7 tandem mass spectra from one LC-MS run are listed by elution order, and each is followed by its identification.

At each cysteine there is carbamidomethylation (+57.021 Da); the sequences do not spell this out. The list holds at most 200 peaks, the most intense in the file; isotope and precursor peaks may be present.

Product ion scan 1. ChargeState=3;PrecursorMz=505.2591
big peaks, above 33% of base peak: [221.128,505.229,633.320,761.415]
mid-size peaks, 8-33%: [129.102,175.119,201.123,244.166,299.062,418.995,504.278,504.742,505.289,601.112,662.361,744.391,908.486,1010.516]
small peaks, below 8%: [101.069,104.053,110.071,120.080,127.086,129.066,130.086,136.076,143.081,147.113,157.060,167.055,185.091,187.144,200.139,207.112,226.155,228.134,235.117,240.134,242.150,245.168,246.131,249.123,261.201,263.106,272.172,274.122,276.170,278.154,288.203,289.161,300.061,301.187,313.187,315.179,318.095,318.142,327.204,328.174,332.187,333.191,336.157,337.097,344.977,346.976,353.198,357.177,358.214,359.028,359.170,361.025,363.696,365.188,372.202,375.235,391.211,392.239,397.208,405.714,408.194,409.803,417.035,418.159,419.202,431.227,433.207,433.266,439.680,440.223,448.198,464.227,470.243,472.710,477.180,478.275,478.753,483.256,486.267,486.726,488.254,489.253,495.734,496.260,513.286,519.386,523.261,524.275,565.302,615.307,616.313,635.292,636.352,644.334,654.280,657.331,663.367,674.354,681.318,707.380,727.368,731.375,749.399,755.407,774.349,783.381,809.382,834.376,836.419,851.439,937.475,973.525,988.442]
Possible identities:
1. IQAYTTSSPSPHPK (90%)
Share of listed intensity explained: 16%
Protein match: Presequence protease, mitochondrial (g.24764, A0A1B6G634)
Annotated peaks: 129.10 = y(1)-H2O, 244.17 = y(2), 662.36 = y(6), 245.17 = y(2) 13C, 147.11 = y(1), 136.08 = imm. Y, 130.09 = y(1)-NH3, 478.28 = y(4), 313.19 = b(3), 226.16 = y(2)-H2O, 110.07 = imm. H, 565.30 = y(5), 242.15 = b(2), 101.07 = imm. Q, 836.42 = y(8), 731.38 = y(7)-H2O, 749.40 = y(7), 937.48 = y(9), 663.37 = y(6) 13C
Probable co-eluting peptide: TFKEESLR (2+, m/z 505.27): 175.12 = y(1), 249.12 = b(2), 288.20 = y(2), 375.24 = y(3), 504.28 = y(4), 633.32 = y(5), 761.42 = y(6), 908.49 = y(7)

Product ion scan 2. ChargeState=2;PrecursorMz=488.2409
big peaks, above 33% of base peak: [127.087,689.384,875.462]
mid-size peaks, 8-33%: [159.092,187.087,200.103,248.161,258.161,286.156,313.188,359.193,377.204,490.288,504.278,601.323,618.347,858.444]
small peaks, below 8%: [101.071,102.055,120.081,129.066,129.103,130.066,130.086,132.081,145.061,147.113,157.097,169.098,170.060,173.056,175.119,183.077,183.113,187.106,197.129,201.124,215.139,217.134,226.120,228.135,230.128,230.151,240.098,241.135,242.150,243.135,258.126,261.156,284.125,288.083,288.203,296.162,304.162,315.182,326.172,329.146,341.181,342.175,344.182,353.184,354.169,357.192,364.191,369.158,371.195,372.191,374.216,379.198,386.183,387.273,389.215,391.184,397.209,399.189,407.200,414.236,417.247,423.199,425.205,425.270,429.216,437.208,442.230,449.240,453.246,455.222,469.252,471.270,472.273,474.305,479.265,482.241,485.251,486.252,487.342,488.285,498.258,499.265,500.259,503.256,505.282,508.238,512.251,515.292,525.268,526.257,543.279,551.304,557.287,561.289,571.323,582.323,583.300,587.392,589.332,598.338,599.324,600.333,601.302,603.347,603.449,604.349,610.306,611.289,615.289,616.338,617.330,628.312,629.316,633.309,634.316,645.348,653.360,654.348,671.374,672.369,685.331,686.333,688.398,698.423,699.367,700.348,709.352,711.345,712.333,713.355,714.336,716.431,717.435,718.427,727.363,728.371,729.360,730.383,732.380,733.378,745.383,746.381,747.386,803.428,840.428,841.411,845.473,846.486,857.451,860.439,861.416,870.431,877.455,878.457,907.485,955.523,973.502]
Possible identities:
1. DGDVDSVLR (90%)
Share of listed intensity explained: 5%
Protein match: 3-hydroxyisobutyryl-CoA hydrolase, mitochondrial (g.31990, A0A1B6H0K1)
Annotated peaks: 589.33 = y(5), 671.37 = y(6)-NH3, 175.12 = y(1), 288.08 = b(3), 474.31 = y(4), 688.40 = y(6), 803.43 = y(7), 173.06 = b(2), 288.20 = y(2), 145.06 = a(2), 387.27 = y(3), 571.32 = y(5)-H2O
Probable co-eluting peptide: VWAQLETK (2+, m/z 487.77): 147.11 = y(1), 248.16 = y(2), 286.16 = b(2), 357.19 = b(3), 377.20 = y(3), 485.25 = b(4), 490.29 = y(4), 598.34 = b(5), 618.35 = y(5), 689.38 = y(6), 875.46 = y(7)

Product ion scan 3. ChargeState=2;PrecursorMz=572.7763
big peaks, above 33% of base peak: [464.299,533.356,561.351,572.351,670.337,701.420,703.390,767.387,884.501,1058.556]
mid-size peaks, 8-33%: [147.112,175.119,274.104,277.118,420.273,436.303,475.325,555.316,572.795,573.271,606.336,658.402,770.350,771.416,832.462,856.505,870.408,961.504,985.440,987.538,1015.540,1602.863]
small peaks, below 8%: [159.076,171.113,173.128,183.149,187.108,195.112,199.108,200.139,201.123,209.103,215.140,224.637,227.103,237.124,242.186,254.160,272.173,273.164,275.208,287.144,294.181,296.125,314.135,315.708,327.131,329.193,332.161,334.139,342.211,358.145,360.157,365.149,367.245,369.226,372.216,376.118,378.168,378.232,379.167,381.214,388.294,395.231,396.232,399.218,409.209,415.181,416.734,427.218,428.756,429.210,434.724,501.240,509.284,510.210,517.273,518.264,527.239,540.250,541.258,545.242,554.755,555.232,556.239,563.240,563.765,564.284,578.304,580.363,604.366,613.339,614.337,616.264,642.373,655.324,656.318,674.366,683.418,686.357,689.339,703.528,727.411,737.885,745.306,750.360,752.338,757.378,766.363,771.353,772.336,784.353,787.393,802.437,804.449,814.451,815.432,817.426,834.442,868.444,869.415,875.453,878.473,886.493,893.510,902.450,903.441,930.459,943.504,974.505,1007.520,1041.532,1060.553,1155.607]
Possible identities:
1. [+42.0106]-AYTPPPM[+15.9949]PGR (98%)
Share of listed intensity explained: 21%
Protein match: Uncharacterized protein (g.16131, A0A1B6GRR8)
Annotated peaks: 767.39 = y(7), 703.39 = y(7)-CH4SO, 670.34 = y(6), 606.34 = y(6)-CH4SO, 277.12 = b(2), 175.12 = y(1), 563.77 = prec-H2O^2, 360.16 = b(3)-H2O, 509.28 = y(5)-CH4SO, 287.14 = y(5)^2, 378.17 = b(3), 868.44 = y(8), 434.72 = y(8)^2, 329.19 = y(3), 750.36 = y(7)-NH3
Probable co-eluting peptide: LPRPPPPEMPESLKK (3+, m/z 572.65): 147.11 = y(1), 275.21 = y(2), 367.25 = b(3), 388.29 = y(3), 464.30 = b(4), 475.33 = y(4), 561.35 = b(5), 604.37 = y(5), 658.40 = b(6), 701.42 = y(6), 832.46 = y(7), 884.50 = b(8), 961.50 = y(8), 1015.54 = b(9), 1058.56 = y(9), 1155.61 = y(10), 1602.86 = y(14)

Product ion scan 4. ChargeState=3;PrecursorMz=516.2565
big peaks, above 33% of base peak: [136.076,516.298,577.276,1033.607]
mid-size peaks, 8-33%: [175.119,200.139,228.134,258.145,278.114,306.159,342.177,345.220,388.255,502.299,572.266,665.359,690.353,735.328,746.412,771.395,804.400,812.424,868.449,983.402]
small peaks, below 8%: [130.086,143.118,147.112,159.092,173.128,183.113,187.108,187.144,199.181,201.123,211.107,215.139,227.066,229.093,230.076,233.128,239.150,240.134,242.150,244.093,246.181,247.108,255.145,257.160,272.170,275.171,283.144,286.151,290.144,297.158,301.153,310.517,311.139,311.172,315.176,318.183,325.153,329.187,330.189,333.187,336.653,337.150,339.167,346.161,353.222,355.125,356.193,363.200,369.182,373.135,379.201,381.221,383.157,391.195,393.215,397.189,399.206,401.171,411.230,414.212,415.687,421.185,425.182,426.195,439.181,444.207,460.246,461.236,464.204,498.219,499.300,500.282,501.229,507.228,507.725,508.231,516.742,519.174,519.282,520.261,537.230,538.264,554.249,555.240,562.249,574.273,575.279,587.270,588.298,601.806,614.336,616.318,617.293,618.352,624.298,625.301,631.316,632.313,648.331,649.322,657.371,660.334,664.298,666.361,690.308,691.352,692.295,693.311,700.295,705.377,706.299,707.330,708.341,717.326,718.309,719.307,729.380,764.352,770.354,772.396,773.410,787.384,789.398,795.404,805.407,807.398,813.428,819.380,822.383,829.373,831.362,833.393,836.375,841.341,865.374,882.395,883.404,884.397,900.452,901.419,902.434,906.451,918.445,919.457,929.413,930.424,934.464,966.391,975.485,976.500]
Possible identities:
1. AKEDQYFYNLQK (99%)
Share of listed intensity explained: 30%
Protein match: ATPase family AAA domain-containing protein (g.10836, A0A1B6FWS5)
Annotated peaks: 136.08 = imm. Y, 665.36 = y(5), 812.42 = y(6), 502.30 = y(4), 735.33 = b(6), 258.15 = y(2)-NH3, 572.27 = b(5), 388.26 = y(3), 200.14 = b(2), 707.33 = a(6), 882.40 = b(7), 147.11 = y(1), 425.18 = int(FYN), 718.31 = b(6)-NH3, 391.20 = int(YNL), 275.17 = y(2), 444.21 = b(4), 183.11 = b(2)-NH3, 257.16 = y(2)-H2O, 813.43 = y(6) 13C, 555.24 = b(5)-NH3, 648.33 = y(5)-NH3, 130.09 = y(1)-NH3, 426.20 = b(4)-H2O, 373.14 = int(EDQ), 666.36 = y(5) 13C, 975.49 = y(7), 501.23 = int(KEDQ), 311.17 = b(3)-H2O, 355.13 = int(EDQ-H2O), 356.19 = int(NLQ), 717.33 = b(6)-H2O, 538.26 = int(FYNL), 333.19 = y(5)^2, 865.37 = b(7)-NH3, 795.40 = y(6)-NH3, 554.25 = b(5)-H2O, 719.31 = b(6)-NH3 13C, 883.40 = b(7) 13C
Probable co-eluting peptide: LNNLGVDMR (2+, m/z 516.27): 175.12 = y(1), 228.13 = b(2), 306.16 = y(2), 342.18 = b(3), 421.19 = y(3), 577.28 = y(5), 804.40 = y(7), 918.45 = y(8)

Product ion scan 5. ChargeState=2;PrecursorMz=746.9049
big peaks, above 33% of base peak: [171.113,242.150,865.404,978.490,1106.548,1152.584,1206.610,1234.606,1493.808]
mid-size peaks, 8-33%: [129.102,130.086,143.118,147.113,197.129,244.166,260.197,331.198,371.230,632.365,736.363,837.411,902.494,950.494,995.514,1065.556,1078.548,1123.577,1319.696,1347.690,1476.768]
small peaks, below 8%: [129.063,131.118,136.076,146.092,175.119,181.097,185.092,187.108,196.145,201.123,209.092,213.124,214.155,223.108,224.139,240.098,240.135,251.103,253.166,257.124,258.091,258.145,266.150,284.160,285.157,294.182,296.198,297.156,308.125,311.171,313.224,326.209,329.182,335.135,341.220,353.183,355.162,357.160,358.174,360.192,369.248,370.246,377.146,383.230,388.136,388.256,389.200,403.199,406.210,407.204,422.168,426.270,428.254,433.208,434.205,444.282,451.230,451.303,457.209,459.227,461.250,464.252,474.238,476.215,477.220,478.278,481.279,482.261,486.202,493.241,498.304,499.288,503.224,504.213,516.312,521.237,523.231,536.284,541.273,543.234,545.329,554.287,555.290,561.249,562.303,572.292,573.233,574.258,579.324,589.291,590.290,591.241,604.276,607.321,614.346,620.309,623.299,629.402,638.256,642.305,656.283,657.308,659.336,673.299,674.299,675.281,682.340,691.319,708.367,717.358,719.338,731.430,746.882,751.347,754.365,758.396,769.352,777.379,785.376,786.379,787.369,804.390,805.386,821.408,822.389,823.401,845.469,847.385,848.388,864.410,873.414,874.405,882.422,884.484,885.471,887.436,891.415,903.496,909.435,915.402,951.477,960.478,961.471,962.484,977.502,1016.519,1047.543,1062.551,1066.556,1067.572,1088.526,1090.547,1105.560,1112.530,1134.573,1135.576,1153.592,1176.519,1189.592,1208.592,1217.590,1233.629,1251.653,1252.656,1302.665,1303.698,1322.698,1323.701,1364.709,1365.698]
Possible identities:
1. GIAVSYGNVSTLSPK (99%)
Share of listed intensity explained: 32%
Annotated peaks: 242.15 = b(3), 1152.58 = y(11), 171.11 = b(2), 902.49 = y(9), 143.12 = a(2), 147.11 = y(1), 632.37 = y(6), 1065.56 = y(10), 331.20 = y(3), 244.17 = y(2), 129.10 = y(1)-H2O, 130.09 = y(1)-NH3, 371.23 = int(IAVS), 545.33 = y(5), 258.15 = int(AVS), 1251.65 = y(12), 845.47 = y(8), 136.08 = imm. Y, 1134.57 = y(11)-H2O, 1153.59 = y(11) 13C, 731.43 = y(7), 313.22 = a(4), 1322.70 = y(13), 444.28 = y(4), 422.17 = int(SYGN), 1066.56 = y(10) 13C, 214.16 = a(3), 358.17 = int(GNVS), 1135.58 = y(11)-H2O 13C, 240.14 = int(AVS-H2O), 335.14 = int(YGN), 885.47 = y(9)-NH3, 1047.54 = y(10)-H2O, 224.14 = b(3)-H2O, 308.13 = int(SYG), 341.22 = b(4), 389.20 = int(STLS), 884.48 = y(9)-H2O, 1252.66 = y(12) 13C, 426.27 = y(4)-H2O, 614.35 = y(6)-H2O, 434.21 = int(YGNV), 903.50 = y(9) 13C, 1323.70 = y(13) 13C, 428.25 = b(5)

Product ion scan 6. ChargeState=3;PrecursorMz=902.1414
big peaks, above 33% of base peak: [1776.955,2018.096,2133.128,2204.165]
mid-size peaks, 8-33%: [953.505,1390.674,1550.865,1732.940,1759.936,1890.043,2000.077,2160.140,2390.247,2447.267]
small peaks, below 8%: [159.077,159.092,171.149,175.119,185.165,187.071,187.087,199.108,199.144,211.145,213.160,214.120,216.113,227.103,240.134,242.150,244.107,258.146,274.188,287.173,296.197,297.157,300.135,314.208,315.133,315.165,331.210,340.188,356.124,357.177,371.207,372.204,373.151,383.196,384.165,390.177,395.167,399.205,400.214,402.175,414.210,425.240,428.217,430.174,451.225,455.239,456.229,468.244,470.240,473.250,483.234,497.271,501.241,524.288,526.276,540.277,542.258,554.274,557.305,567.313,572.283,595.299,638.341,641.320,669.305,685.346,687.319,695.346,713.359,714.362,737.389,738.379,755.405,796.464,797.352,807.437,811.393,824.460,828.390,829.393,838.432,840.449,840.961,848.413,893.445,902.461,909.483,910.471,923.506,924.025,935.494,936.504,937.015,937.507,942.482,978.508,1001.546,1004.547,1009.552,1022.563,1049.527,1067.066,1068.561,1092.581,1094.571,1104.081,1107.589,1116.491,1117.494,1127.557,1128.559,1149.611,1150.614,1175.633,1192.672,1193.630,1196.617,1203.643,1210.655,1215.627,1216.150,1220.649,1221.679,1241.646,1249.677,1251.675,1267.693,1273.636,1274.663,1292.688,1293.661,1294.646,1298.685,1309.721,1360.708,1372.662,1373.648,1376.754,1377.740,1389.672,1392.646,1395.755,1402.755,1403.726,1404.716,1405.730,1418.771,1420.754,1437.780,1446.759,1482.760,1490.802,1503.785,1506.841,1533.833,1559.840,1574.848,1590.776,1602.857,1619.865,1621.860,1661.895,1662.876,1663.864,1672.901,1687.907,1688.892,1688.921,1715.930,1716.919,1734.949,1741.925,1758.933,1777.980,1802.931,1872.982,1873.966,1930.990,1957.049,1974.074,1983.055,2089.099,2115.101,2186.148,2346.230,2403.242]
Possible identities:
1. TGVGWADQLPEIQVTRPTPTPEGVR (99%)
Share of listed intensity explained: 72%
Protein match: Uncharacterized protein (g.33526, A0A1B6EZ02)
Annotated peaks: 1776.96 = y(16), 2204.17 = y(20), 2018.10 = y(18), 2133.13 = y(19), 1890.04 = y(17), 2447.27 = y(22), 2000.08 = y(18)-H2O, 1759.94 = y(16)-NH3, 1550.87 = y(14), 953.51 = y(9), 2390.25 = y(21), 331.21 = y(3), 1420.75 = y(13)-NH3, 1193.63 = y(11)-NH3, 175.12 = y(1), 159.09 = imm. W, 1437.78 = y(13), 244.11 = int(GW), 227.10 = int(PE), 2115.10 = y(19)-H2O, 1758.93 = y(16)-H2O, 468.24 = int(QLPE), 755.41 = y(7), 340.19 = int(LPE), 1292.69 = y(12)-NH3, 274.19 = y(2), 1293.66 = y(24)-NH3^2, 557.31 = y(5), 1533.83 = y(14)-NH3, 1092.58 = y(10)-NH3, 315.17 = b(4), 473.25 = a(5), 216.11 = int(GW-CO), 159.08 = b(2), 540.28 = y(5)-NH3, 2186.15 = y(20)-H2O, 1309.72 = y(12), 572.28 = b(6), 840.45 = y(15)^2, 1009.55 = y(18)^2, 501.24 = b(5), 199.11 = int(PT), 242.15 = int(QL), 1210.66 = y(11), 258.15 = b(3), 483.23 = b(5)-H2O, 554.27 = b(6)-H2O, 240.13 = b(3)-H2O, 567.31 = int(PEIQV), 297.16 = b(4)-H2O, 428.22 = int(ADQL), 737.39 = y(7)-H2O, 1661.90 = y(15)-H2O, 935.49 = y(9)-H2O, 430.17 = int(GWAD), 1662.88 = y(15)-NH3, 669.31 = b(7)-H2O, 373.15 = int(WAD), 357.18 = int(DQL), 1215.63 = y(22)-NH3^2, 738.38 = y(7)-NH3, 187.07 = int(AD), 287.17 = a(4), 414.21 = int(VGWA), 797.35 = b(8)-H2O, 1067.07 = y(19)^2, 214.12 = int(GVG), 211.15 = int(LP), 641.32 = y(6)-NH3

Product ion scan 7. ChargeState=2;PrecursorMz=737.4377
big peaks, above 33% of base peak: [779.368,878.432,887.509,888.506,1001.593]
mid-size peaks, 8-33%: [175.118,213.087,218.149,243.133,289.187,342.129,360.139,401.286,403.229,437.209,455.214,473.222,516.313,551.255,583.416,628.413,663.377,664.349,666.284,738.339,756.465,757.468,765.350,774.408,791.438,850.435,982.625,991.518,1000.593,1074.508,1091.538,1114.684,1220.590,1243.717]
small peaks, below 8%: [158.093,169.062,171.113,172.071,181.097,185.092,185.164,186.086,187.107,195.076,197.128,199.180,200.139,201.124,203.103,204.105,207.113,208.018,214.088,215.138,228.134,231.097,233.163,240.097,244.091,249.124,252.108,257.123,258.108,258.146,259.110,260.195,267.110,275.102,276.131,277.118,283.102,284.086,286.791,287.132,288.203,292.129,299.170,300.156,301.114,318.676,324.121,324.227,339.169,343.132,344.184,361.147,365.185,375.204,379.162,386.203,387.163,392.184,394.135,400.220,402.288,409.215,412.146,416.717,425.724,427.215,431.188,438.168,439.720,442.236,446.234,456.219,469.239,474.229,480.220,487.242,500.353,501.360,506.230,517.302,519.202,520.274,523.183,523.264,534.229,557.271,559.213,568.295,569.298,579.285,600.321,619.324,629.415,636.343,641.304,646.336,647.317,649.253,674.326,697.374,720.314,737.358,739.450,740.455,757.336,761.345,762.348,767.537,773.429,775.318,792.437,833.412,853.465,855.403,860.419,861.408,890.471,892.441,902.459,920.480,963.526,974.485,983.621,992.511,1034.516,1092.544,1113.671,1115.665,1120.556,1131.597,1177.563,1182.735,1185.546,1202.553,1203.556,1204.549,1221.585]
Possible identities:
1. YQSISQALPLIIK (90%)
Share of listed intensity explained: 4%
Protein match: Mitochondrial thiamine pyrophosphate carrier (g.6677, A0A1B6EKN8)
Annotated peaks: 583.42 = y(5), 982.63 = y(9), 761.35 = b(7)-NH3, 1182.74 = y(11), 292.13 = b(2), 379.16 = b(3), 762.35 = b(7)-NH3 13C, 260.20 = y(2), 767.54 = y(7), 275.10 = b(2)-NH3, 983.62 = y(9) 13C
Probable co-eluting peptide: LGEHNIDVLEGNEQFINAAK (3+, m/z 737.71): 171.11 = b(2), 218.15 = y(2), 289.19 = y(3), 300.16 = b(3), 403.23 = y(4), 516.31 = y(5), 551.26 = b(5), 663.38 = y(6), 779.37 = b(7), 791.44 = y(7), 878.43 = b(8), 920.48 = y(8), 991.52 = b(9), 1034.52 = y(9), 1091.54 = y(10), 1120.56 = b(10), 1220.59 = y(11)

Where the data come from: Spermatostyles microdissected from seminal vesicles, sperm removed, solubilised in Laemmli buffer, separated by SDS-PAGE into 4 slices, in-gel trypsin digestion; nanoLC C18 90 min gradient on Orbitrap Fusion Lumos, data-dependent top-20 CID MS/MS. Sample conditions: organism: Cuerna striata; material: spermatostyles (pooled from several males); extract: SDS-PAGE gel slice, in-gel tryptic digest; fraction: gel slice 2. Protein cleavage by trypsin. Which instrument? Orbitrap Fusion Lumos.